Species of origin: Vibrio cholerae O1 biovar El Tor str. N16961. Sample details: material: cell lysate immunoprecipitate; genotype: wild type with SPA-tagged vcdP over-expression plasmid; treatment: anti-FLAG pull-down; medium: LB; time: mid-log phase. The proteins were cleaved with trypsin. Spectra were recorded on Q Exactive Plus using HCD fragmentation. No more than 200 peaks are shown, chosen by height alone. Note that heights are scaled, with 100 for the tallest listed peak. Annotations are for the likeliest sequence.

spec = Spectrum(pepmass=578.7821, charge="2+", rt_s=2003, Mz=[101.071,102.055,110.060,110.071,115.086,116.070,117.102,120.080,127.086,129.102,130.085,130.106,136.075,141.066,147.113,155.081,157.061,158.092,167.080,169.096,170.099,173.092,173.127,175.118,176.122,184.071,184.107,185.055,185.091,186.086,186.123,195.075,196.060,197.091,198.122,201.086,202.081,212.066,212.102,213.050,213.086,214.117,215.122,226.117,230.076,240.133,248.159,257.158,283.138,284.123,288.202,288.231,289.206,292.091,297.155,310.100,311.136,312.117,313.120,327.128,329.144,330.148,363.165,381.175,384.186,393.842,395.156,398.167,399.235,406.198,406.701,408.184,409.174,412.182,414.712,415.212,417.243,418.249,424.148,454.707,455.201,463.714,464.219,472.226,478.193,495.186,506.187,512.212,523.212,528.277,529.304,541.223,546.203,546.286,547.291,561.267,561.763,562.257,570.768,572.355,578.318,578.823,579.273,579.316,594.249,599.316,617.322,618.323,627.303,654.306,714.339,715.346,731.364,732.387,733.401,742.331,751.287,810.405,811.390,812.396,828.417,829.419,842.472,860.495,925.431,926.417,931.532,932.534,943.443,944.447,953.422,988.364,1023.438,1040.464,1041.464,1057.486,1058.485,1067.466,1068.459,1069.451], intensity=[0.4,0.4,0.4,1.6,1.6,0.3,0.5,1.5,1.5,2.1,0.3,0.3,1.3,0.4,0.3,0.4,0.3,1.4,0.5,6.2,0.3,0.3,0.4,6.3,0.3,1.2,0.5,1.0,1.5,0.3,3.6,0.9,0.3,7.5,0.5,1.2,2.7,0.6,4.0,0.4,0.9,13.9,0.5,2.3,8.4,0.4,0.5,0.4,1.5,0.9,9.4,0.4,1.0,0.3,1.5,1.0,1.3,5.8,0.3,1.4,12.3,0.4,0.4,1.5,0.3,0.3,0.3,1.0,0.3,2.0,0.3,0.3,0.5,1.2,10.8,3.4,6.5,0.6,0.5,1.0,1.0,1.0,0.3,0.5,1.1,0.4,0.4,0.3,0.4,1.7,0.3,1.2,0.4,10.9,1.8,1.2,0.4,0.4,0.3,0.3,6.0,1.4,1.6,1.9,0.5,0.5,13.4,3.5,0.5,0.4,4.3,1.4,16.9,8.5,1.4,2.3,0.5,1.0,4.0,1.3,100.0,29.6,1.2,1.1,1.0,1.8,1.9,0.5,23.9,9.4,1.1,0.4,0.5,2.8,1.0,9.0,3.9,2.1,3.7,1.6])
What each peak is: y1 at 175.12 | y2 at 288.20 | y3 at 417.24 | y4 at 546.29 | y5 at 617.32 | y6 at 731.36 | y7 at 828.42 | y7^2+ at 414.71 | y8 at 943.44 | y8^2+ at 472.23 | y9 at 1057.49 | b2 at 214.12 | b3 at 329.14 | y1-NH3 at 158.09 | y3-H2O at 399.24 | y4-H2O at 528.28 | y5-H2O at 599.32 | y6-NH3 at 714.34 | y7-H2O at 810.41 | y7-NH3 at 811.39 | y7-NH3^2+ at 406.20 | y8-H2O at 925.43 | y8-NH3 at 926.42 | y8-NH3^2+ at 463.71 | y9-NH3 at 1040.46 | b2-NH3 at 197.09 | b3-H2O at 311.14 | b3-NH3 at 312.12 | b4-H2O at 408.18 | b4-NH3 at 409.17 | b5-NH3 at 523.21 | b6-NH3 at 594.25 | a2 at 186.12 | internal AE-CO at 173.09 | internal PN-CO at 184.11 | internal DP-CO at 185.09 | internal NA at 186.09 | internal AE at 201.09 | internal ND-CO at 202.08 | internal PN at 212.10 | internal DP at 213.09 | internal ND at 230.08 | internal PNA at 283.14 | internal NDP at 327.13 | internal DPNA at 398.17 | internal PNAE at 412.18 | internal PNAEE at 541.22 | internal PNAEEL at 654.31 | immonium E at 102.06 | y1 iso1 at 176.12 | b2 iso1 at 215.12 | y2 iso1 at 289.21 | b3-NH3 iso1 at 313.12 | b3 iso1 at 330.15 | y7-NH3^2+ iso1 at 406.70 | y7^2+ iso1 at 415.21 | y3 iso1 at 418.25 | y8-NH3^2+ iso1 at 464.22 | y4 iso1 at 547.29 | y5 iso1 at 618.32 | y6-NH3 iso1 at 715.35 | y7-NH3 iso1 at 812.40 | y7 iso1 at 829.42 | y8 iso1 at 944.45 | y9-NH3 iso1 at 1041.46 | y9 iso1 at 1058.49
Putative IDs:
- VNDPNAEELR (prob. 0.99)
Formula: C47H77N15O19
Bond coverage: 9 of 9
Taxon: Vibrio cholerae
Order taken from the database: none